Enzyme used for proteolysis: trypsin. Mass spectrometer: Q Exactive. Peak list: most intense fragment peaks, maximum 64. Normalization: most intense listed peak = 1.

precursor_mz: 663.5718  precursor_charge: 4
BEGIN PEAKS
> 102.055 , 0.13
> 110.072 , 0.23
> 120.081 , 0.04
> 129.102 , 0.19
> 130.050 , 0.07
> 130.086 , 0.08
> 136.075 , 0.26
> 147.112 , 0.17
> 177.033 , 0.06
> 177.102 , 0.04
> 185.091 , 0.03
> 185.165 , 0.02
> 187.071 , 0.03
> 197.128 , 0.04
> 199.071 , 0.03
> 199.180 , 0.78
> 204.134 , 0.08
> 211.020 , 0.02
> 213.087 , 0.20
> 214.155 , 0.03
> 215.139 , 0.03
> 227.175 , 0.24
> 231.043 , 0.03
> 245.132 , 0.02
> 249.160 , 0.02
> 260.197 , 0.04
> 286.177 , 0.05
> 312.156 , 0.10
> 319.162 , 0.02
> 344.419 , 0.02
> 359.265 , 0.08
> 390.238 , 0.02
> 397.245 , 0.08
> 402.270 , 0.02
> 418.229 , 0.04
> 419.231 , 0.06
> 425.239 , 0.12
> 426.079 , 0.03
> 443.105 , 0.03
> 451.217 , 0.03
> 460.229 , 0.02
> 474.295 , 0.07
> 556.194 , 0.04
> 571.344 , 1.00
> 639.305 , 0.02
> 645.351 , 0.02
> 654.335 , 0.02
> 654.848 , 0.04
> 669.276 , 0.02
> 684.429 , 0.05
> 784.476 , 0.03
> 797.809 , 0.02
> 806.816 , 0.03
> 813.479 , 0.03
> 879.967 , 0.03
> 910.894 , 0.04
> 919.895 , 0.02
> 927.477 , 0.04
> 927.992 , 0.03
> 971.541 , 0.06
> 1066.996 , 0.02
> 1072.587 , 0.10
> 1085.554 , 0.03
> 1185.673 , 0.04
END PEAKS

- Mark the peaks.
  y5 = 571.34 | a2 = 199.18 | immonium Y = 136.08 | b2 = 227.18 | immonium H = 110.07 | internal PD = 213.09 | y1-H2O = 129.10 | y1 = 147.11 | immonium E = 102.06 | internal IPDV = 425.24 | y10 = 1072.59 | internal PDV = 312.16 | y3 = 359.27 | y1-NH3 = 130.09 | y4 = 474.30 | y9 = 971.54 | y5 2+ = 286.18 | y6 = 684.43 | y17 2+ = 927.48 | y2 = 260.20 | internal LT-H2O = 197.13 | y11 = 1185.67 | b14-H2O 2+ = 910.89 | internal LT = 215.14 | internal PD-CO = 185.09 | y7 = 813.48 | b3 = 390.24 | b14 2+ = 919.90

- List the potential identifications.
  IIYC(gsh)DTDSIHLTGTEIPDVIK (high)

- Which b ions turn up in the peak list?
  b2, b3 and b14.

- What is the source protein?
  DNA polymerase (2, P03680, Bacillus phage), residues 452 to 472.